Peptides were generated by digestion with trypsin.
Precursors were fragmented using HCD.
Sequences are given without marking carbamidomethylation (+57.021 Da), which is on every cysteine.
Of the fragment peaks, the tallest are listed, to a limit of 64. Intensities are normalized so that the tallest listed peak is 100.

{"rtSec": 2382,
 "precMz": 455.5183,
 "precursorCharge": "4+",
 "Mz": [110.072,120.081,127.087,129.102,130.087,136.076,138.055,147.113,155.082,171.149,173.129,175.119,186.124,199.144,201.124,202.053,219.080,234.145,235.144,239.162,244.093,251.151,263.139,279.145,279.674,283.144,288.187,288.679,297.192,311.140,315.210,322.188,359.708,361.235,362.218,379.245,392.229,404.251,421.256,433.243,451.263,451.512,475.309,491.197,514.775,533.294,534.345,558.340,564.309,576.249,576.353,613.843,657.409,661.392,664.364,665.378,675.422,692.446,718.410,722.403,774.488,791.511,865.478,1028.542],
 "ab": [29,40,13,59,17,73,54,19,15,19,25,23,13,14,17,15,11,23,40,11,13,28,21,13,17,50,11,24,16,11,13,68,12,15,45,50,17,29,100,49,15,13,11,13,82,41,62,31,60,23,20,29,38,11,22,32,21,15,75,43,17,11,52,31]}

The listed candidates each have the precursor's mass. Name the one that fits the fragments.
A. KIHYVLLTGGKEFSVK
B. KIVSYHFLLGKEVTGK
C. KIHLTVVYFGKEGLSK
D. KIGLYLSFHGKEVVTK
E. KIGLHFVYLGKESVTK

Option C. The b and y ion matches total 5 for A, 6 for B, 19 for C, 1 for D and 1 for E.

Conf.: almost certain
Interpreted peaks: 110.072 [H immonium]; 120.081 [F immonium]; 127.087 [b3+++]; 129.102 [y1-H2O]; 130.087 [y1-NH3]; 136.076 [Y immonium]; 147.113 [y1]; 171.149 [VV-CO internal]; 173.129 [TV-CO internal]; 186.124 [GK internal]; 199.144 [VV internal]; 201.124 [TV internal]; 234.145 [y2]; 235.144 [VY-CO internal]; 251.151 [IH internal]; 263.139 [VY internal]; 283.144 [YF-CO internal]; 288.187 [b5-H2O++]; 288.679 [b5-NH3++]; 297.192 [b5++]; 311.140 [YF internal]; 359.708 [y7++]; 361.235 [b3-H2O]; 362.218 [b3-NH3]; 379.245 [b3]; 404.251 [y4]; 433.243 [y8++]; 451.263 [parent-NH3++++]; 451.512 [parent-NH3++++ 13C]; 514.775 [y9++]; 533.294 [y5]; 564.309 [y10++]; 576.353 [b5-NH3]; 613.843 [y11++]; 661.392 [y6]; 664.364 [y12++]; 675.422 [b6-NH3]; 692.446 [b6]; 718.410 [y7]; 774.488 [b7-NH3]; 791.511 [b7]; 865.478 [y8]; 1028.542 [y9]